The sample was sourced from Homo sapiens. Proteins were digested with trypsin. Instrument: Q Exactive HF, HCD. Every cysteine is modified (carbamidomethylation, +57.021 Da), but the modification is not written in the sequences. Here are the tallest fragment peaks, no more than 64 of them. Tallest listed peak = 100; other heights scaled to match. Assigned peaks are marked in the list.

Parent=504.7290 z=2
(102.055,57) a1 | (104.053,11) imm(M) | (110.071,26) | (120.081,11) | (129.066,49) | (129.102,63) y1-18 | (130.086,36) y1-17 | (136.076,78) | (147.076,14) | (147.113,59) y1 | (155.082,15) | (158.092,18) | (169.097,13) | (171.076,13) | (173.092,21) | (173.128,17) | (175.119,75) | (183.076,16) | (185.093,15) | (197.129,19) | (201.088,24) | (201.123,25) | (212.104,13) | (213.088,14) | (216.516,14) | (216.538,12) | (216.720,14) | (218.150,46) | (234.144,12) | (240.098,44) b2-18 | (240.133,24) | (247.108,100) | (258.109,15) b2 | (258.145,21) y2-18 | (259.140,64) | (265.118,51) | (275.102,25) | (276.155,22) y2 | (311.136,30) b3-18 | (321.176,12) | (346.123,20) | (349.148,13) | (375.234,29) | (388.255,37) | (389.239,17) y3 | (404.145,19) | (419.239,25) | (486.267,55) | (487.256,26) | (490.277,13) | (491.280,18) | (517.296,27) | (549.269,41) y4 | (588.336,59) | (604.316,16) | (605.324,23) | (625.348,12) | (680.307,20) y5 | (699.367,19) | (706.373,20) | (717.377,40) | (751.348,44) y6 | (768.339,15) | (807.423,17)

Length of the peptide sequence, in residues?
Residues: 8.

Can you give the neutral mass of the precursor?
Neutral mass: 1007.443 Da; formula: (m/z − 1.00728) × 2.

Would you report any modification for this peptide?
No, none to report.

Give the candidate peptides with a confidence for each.
EQAMCLEK
Match confidence: 99%
Alternatives: -
Likely also present: EYEAEGIAK [z=2] - y2 218.15, y4 388.26, y5 517.30, y6 588.34, y7 717.38